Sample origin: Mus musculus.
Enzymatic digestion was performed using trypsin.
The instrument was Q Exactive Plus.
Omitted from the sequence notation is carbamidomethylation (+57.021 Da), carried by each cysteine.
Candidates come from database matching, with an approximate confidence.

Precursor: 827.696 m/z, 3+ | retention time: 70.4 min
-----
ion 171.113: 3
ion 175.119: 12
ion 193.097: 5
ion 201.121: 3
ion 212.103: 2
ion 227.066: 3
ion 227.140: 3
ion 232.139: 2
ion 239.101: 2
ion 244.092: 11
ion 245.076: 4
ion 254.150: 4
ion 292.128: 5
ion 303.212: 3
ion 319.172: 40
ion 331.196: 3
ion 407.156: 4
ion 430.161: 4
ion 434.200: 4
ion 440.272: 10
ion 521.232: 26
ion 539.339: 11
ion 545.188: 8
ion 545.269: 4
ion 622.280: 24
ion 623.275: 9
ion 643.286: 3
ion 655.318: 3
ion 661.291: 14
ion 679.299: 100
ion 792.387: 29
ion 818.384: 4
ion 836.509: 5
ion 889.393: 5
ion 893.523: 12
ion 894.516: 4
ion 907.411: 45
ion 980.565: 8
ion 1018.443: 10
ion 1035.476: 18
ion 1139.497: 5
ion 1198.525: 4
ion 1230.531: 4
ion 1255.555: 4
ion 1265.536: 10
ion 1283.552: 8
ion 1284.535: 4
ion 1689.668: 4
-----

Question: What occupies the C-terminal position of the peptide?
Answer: Arginine, i.e. R.

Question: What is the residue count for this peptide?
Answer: Peptide length = 27 residues.

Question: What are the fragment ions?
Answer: y(1) +R 175.119 | y(2) +G 232.139 | y(3) +S 319.172 | y(4) +D 434.200 | y(5) +S 521.232 | y(6) +T 622.280 | y(7) +G 679.299 | y(8) +L 792.387 | y(9) +D 907.411 | y(10) +Q 1035.476 | y(11) +Y 1198.525 | y(12) +G 1255.555 | b(2) +IG 171.113 | b(14) 1139.497 | b(16) +SG 1283.552 | y(7)-H2O 661.291 | y(9)-H2O 889.393 | y(10)-NH3 1018.443 | b(3)-H2O 254.150 | b(6)-H2O 545.269 | b(16)-H2O 1265.536 | QD internal 244.092 | YQ internal 292.128 | YQD internal 407.156

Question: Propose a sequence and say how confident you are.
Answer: IGTAGYSSGSSGGGSGYQDLGTSDSGR
Probability: 99%

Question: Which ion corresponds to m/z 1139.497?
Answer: The ion b(14) gives the peak at m/z 1139.497; it corresponds to the first 14 residues (IGTAGYSSGSSGGG), charge 1+.

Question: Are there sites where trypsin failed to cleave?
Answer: None present.

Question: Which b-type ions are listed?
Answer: b2, b14 and b16.

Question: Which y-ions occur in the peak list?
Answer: y1, y2, y3, y4, y5, y6, y7, y8, y9, y10, y11 and y12.